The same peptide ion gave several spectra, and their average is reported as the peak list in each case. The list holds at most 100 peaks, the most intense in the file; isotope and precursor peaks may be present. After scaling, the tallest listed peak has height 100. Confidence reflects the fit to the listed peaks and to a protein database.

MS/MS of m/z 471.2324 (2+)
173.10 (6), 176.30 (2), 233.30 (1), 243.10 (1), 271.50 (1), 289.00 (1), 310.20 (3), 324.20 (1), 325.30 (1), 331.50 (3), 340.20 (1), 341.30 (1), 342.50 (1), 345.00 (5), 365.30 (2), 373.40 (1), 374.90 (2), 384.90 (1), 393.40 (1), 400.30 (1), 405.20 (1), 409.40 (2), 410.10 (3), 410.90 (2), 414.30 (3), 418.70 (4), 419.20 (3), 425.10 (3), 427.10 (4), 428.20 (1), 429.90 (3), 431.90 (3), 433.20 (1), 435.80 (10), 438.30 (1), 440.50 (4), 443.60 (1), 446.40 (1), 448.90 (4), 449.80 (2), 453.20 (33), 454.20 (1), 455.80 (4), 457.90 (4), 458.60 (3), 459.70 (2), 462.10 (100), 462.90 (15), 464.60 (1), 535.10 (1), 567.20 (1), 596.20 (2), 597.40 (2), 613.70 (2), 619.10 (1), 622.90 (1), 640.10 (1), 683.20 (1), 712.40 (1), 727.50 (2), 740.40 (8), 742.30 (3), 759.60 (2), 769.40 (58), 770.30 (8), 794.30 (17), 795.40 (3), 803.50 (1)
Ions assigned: 173.10 is b2 | 310.20 is y2 | 414.30 is b5-18 | 435.80 is y8^2 | 462.10 is parent-18^2 | 597.40 is y5 | 769.40 is y7 | 770.30 is y7 iso1 | 795.40 is b8
Assignment: ATGDSSIYK, probability 99%
Molecular formula: C40H64N10O16
Bonds covered: 5 of 8

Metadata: The biological material was derived from Schizosaccharomyces pombe. Fragmentation used: CID. Low-resolution MS/MS; allow 0.5 m/z on fragment masses.